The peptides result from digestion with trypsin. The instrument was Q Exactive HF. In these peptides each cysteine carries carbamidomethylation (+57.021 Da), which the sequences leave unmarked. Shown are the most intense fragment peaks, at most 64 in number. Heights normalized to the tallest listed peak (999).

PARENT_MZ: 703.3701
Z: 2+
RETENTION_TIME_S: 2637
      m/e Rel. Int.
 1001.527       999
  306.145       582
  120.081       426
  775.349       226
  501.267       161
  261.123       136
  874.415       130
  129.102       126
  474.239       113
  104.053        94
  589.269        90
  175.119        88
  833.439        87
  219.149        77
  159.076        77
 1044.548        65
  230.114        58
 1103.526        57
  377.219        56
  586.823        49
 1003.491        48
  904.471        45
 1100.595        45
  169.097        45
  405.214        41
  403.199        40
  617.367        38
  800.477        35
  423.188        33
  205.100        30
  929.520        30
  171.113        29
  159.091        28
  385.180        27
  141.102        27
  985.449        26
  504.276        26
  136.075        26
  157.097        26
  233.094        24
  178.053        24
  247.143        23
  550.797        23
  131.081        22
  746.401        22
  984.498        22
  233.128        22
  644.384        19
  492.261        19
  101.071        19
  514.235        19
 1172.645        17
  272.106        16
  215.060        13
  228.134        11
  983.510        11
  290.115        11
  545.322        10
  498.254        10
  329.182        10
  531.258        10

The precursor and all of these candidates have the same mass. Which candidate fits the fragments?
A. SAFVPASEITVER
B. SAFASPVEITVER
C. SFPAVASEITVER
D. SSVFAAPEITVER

Option A. The matched b and y ions number 13 for A, 9 for B, 8 for C and 5 for D.

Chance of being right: 99%
Interpreted peaks: y1 at 175.119, y4 at 504.276, y5 at 617.367, y6 at 746.401, y7 at 833.439, y8 at 904.471, y9 at 1001.527, y9²⁺ at 501.267, y10 at 1100.595, y10²⁺ at 550.797, b2 at 159.076, b3 at 306.145, b4 at 405.214, y9-H2O at 983.510, y9-NH3 at 984.498, y9-H2O²⁺ at 492.261, a2 at 131.081, a4 at 377.219, PA-CO internal at 141.102, PA internal at 169.097, FV-CO internal at 219.149, FV internal at 247.143, PASEI internal at 498.254, imm. F at 120.081
Apparently also in the isolation window: LGMTQVWDANNR/2 at m/z 702.84, with b2 at 171.113, b4 at 403.199, y4 at 474.239, b5 at 531.258, y5 at 589.269, y6 at 775.349, y7 at 874.415, y9 at 1103.526